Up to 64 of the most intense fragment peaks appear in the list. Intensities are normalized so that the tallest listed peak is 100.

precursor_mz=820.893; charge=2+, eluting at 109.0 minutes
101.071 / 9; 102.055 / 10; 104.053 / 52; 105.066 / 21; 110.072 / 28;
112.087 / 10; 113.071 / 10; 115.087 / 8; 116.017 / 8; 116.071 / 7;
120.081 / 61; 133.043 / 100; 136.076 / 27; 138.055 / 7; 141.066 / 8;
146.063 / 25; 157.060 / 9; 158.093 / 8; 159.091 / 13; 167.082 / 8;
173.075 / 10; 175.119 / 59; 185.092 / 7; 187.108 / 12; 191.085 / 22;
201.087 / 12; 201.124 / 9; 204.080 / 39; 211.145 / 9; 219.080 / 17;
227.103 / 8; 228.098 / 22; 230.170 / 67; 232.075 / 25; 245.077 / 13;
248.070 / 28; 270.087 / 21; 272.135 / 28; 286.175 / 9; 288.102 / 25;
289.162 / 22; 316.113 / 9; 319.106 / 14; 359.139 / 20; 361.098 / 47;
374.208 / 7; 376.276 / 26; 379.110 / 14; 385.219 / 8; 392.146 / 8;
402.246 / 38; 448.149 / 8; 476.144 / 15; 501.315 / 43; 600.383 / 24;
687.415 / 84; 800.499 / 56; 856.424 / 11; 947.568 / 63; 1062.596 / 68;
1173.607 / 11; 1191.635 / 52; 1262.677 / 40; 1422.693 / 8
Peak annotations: y1 (175.119); y2 (289.162); y3 (402.246); y4 (501.315); y5 (600.383); y6 (687.415); y7 (800.499); y8 (947.568); y9 (1062.596); y10 (1191.635); y11 (1262.677); y12 (1422.693); b2 (219.080); b3 (379.110); y1-NH3 (158.093); y2-NH3 (272.135); y3-NH3 (385.219); b3-H2O (361.098); a2 (191.085); int. SV (187.108); int. AE (201.087); int. LS (201.124); int. C[Carbamidomethyl]A-CO (204.080); int. C[Carbamidomethyl]A (232.075); int. ED (245.077); int. SC[Carbamidomethyl] (248.070); int. SVV (286.175); int. AED (316.113); int. SC[Carbamidomethyl]A (319.106); int. EDF (392.146); int. SC[Carbamidomethyl]AE (448.149); int. C[Carbamidomethyl]AED (476.144); immonium E (102.055); immonium M (104.053); immonium R-NH3 (112.087); immonium F (120.081); immonium C(cam) (133.043)
Match: MSC[Carbamidomethyl]AEDFLSVVLNR
Confidence: 99%
Mods: carbamidomethylation on C3 | Calculated monoisotopic mass: 1639.7698 Da | Explained intensity: 72% | Bonds covered: 12 of 13 | Neutral mass: 1639.771 Da

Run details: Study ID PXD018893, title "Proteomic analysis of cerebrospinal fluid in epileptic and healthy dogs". The sample was prepared from Canis lupus familiaris. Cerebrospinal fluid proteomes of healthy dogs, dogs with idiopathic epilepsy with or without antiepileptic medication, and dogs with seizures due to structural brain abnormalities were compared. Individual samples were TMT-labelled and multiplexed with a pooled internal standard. The sample: material: cerebrospinal fluid. Digestion protease: trypsin. The data come from Q Exactive Plus.